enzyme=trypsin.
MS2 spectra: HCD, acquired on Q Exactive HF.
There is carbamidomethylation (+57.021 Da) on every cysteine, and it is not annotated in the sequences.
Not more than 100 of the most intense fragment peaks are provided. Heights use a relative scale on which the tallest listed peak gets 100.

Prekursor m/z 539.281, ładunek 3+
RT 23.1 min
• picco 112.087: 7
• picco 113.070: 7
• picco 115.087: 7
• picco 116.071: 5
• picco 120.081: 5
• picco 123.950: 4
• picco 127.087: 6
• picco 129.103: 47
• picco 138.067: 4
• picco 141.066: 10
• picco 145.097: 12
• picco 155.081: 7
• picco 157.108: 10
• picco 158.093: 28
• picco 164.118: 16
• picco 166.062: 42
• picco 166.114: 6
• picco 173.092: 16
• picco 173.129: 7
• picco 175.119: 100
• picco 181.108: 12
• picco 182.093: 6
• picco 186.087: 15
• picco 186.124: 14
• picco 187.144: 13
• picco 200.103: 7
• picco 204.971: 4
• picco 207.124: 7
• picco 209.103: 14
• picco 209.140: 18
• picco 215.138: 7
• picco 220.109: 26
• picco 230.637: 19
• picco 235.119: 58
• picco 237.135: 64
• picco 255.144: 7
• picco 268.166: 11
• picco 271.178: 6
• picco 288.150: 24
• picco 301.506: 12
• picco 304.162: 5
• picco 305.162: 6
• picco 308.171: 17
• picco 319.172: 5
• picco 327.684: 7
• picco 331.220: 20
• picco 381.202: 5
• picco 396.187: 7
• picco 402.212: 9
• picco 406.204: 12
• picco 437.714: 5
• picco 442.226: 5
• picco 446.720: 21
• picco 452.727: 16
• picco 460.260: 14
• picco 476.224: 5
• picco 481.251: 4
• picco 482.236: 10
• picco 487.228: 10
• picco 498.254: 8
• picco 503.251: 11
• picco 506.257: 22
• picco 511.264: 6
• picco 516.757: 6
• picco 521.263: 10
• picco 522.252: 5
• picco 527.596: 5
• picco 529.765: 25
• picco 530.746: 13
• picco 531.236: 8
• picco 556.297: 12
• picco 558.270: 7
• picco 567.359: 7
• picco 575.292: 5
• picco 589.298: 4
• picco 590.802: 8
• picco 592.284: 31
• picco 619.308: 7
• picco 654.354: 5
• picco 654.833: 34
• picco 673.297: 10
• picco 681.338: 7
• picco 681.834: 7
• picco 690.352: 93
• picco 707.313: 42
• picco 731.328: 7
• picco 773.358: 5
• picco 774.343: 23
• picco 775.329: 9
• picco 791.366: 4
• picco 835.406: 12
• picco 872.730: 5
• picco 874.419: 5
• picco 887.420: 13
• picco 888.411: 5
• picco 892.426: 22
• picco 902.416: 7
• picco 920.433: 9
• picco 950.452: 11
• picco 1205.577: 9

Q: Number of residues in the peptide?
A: 14 residues in total.

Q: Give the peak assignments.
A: {"y1 +R": 175.119, "y3 +WH": 498.254, "y4 +R": 654.354, "y4++": 327.684, "y9++": 590.802, "y10++ +G": 619.308, "y11++ +A": 654.833, "y12++ +A": 690.352, "y13+++ +H": 506.257, "b2 +VH": 237.135, "b3 +A": 308.171, "y1-H2O": 157.108, "y1-NH3": 158.093, "y4-NH3++": 319.172, "y7-NH3": 950.452, "y12-H2O++": 681.338, "y12-NH3++": 681.834, "a2": 209.140, "int(AAG)": 200.103, "imm. R-NH3": 112.087}

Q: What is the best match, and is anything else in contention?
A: VHAAGVNPTDRWHR
Confidence in the match: 0.99
Also possible: none found